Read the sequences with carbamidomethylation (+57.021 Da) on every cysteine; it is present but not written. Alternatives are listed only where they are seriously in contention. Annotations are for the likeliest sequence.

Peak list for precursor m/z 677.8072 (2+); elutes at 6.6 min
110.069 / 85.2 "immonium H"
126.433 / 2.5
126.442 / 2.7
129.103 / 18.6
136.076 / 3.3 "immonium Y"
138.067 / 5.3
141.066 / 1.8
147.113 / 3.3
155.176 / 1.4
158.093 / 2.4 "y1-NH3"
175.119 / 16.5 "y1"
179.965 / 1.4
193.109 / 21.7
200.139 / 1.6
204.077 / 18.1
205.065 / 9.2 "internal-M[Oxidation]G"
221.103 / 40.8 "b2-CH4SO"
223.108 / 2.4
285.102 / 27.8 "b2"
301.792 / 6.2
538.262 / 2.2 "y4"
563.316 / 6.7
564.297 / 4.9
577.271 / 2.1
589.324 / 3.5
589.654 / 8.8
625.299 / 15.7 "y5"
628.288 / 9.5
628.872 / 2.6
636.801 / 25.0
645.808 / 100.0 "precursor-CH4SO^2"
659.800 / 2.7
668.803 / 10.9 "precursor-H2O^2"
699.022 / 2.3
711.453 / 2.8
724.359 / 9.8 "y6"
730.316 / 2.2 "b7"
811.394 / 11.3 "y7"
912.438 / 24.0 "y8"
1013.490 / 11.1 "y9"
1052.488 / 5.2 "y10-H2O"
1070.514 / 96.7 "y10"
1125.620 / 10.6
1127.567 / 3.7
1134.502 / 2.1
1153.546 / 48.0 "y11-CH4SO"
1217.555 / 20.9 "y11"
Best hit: HM[Oxidation]GTTSVSYAER [secure]
Modified residues: oxidation on M2
Monoisotopic mass: 1353.5983 Da
Intensity explained: 76%
Protein: Rho-GTPase-activating protein 8 (SMACR_06590, A0A8S9A0T3)
Location: 247-258
Organism: Sordaria macrospora
Measured neutral mass: 1353.600 Da

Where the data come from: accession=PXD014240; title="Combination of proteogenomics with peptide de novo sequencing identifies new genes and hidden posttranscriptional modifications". Biological source: Sordaria macrospora. Sample conditions: strain: R19027 (wild type); genotype: wild type; genome: PRJNA391581; material: mycelium; time: 7 days; medium: BMM liquid medium; method: trypsin digestion, pH 8. Digestion enzyme: trypsin.